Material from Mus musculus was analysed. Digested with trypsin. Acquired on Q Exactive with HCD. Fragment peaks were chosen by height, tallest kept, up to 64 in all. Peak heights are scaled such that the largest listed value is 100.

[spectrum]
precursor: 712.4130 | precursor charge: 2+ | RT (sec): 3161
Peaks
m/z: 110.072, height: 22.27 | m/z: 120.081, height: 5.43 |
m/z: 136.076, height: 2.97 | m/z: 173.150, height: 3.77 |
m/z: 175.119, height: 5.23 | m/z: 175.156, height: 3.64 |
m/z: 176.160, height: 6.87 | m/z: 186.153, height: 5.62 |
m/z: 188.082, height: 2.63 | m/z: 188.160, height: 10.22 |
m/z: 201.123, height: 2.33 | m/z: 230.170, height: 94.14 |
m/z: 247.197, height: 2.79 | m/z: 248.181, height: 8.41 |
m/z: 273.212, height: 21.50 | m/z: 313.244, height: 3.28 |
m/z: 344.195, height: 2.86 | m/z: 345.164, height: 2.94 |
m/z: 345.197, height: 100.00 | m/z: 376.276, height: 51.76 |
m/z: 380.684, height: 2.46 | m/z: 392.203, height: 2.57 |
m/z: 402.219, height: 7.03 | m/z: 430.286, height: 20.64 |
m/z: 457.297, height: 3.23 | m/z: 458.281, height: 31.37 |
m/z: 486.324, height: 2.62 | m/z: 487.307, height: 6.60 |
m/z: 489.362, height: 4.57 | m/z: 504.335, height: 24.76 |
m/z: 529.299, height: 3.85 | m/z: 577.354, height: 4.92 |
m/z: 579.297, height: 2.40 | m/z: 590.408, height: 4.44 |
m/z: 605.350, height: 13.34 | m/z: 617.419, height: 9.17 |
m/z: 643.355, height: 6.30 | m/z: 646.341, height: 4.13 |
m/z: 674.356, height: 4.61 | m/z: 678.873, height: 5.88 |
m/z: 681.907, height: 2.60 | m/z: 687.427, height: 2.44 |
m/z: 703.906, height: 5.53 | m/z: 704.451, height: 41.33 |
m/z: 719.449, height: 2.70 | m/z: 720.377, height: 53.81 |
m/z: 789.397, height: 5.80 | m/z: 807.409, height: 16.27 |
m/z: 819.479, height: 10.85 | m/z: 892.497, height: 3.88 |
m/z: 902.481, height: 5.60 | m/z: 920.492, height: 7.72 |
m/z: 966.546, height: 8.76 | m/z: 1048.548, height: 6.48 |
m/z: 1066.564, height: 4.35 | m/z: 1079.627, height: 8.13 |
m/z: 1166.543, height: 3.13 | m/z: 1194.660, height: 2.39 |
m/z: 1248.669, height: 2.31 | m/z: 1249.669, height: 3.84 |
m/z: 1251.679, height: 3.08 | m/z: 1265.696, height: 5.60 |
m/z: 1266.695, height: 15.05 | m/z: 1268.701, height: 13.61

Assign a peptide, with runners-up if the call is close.
[TMT6plex]-DIFDSLQK[TMT6plex]
Probability correct: 0.99

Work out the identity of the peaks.
| m/z | ion |
|---|---|
| 120.081 | Imm-F |
| 201.123 | int SL |
| 230.170 | cleaved tag |
| 345.197 | b1 |
| 376.276 | y1 |
| 430.286 | a2 |
| 458.281 | b2 |
| 486.324 | y2-H2O |
| 487.307 | y2-NH3 |
| 504.335 | y2 |
| 577.354 | a3 |
| 605.350 | b3 |
| 617.419 | y3 |
| 687.427 | y4-NH3 |
| 703.906 | precursor-NH3++ |
| 704.451 | y4 |
| 720.377 | b4 |
| 789.397 | b5-H2O |
| 807.409 | b5 |
| 819.479 | y5 |
| 892.497 | a6 |
| 902.481 | b6-H2O |
| 920.492 | b6 |
| 966.546 | y6 |
| 1048.548 | b7 |
| 1079.627 | y7 |